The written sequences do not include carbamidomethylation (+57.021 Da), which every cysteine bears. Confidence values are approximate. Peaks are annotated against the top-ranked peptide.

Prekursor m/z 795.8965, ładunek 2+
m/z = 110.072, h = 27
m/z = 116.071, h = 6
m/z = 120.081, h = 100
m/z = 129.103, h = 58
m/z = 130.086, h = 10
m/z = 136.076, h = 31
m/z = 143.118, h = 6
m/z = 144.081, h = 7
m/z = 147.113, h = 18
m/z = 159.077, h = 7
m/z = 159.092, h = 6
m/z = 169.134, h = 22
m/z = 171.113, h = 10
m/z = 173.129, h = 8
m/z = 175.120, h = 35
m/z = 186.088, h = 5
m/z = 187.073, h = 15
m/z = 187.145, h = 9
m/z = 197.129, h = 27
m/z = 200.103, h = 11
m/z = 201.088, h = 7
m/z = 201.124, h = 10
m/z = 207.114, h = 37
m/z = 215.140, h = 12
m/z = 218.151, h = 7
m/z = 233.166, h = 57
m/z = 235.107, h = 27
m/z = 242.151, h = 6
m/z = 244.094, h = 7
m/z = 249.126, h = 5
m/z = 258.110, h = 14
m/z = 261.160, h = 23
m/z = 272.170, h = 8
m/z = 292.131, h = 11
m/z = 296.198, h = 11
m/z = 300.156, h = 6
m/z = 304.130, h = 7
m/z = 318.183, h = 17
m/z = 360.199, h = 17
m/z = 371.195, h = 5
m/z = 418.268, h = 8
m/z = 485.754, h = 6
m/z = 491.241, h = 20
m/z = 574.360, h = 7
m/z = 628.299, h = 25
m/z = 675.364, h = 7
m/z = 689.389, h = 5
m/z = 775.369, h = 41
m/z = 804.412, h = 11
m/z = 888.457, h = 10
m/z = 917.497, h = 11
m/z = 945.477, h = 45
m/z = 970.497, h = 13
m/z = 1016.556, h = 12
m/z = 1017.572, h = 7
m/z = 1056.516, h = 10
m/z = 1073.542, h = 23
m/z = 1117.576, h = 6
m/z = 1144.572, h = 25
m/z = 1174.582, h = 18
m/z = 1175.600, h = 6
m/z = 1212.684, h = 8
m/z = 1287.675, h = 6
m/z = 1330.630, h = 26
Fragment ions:
- Imm-H, 110.07
- Imm-F, 120.08
- internal LG-CO, 143.12
- internal GE-CO, 159.08
- internal LG, 171.11
- y1, 175.12
- internal QG, 186.09
- internal GE, 187.07
- internal AQ, 200.10
- internal EA, 201.09
- a2, 233.17
- internal GEA, 258.11
- b2, 261.16
- internal LGE, 300.16
- b3, 318.18
- y3, 360.20
- internal LGEA, 371.20
- y4, 491.24
- y5, 628.30
- y6, 775.37
- y7, 888.46
- y8, 945.48
- y9-NH3, 1056.52
- y9, 1073.54
- y10, 1144.57
- y12, 1330.63
Hits:
  FLGEAQGIFHMGQR | 80%
  FLGEAQGLFHMGQR | 15%
Precursor neutral mass: 1589.778 Da

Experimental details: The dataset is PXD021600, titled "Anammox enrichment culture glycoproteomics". Species in the dataset: Candidatus Kuenenia stuttgartensis and Candidatus Brocadia sapporoensis. Sample details: material: enrichment culture biomass. The digesting enzyme was trypsin. Measured on Q Exactive (HCD).